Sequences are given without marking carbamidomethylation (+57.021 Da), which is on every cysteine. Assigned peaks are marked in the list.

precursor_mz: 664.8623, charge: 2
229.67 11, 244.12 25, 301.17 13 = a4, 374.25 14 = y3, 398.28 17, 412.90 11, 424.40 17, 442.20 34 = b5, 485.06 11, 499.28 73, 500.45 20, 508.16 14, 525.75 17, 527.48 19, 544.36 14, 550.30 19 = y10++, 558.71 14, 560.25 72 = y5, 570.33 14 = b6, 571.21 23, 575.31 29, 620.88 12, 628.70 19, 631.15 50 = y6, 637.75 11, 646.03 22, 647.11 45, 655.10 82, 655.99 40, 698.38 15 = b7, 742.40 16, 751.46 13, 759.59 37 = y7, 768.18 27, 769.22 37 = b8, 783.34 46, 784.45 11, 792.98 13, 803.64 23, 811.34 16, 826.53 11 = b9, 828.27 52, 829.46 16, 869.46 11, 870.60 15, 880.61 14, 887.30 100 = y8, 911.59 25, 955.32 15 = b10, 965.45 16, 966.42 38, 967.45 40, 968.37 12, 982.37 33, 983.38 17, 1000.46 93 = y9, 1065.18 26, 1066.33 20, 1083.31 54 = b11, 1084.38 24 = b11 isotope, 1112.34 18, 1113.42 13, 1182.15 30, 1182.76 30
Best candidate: TGAVLQQAGEQVK 99%
Chemical formula: C56H97N17O20 | Calculated mass: 1327.7096 Da | Error: +0.4 ppm | Matched intensity: 35% | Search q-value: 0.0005 | From protein: Late embryogenesis abundant protein 14 (LEA14, Q94JF2) | Location: 161-173 | Precursor neutral mass: 1327.710 Da | Order not fixed by the main ion series: T1-A3, V12-K13

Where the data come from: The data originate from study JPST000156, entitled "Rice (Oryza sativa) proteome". The sample originates from Oryza sativa. Tryptic digests of cultured rice cell proteins, optionally fractionated by SCX or IEF; nanoLC-MS/MS on an LTQ Orbitrap hybrid ion trap-orbitrap. Recorded for this sample: material: undifferentiated cultured cells; extract: tryptic digest; fraction: SCX fraction 1. Protein cleavage by trypsin. Mass spectrometer: LTQ Orbitrap. Expect fragment mass errors of up to 0.5 m/z.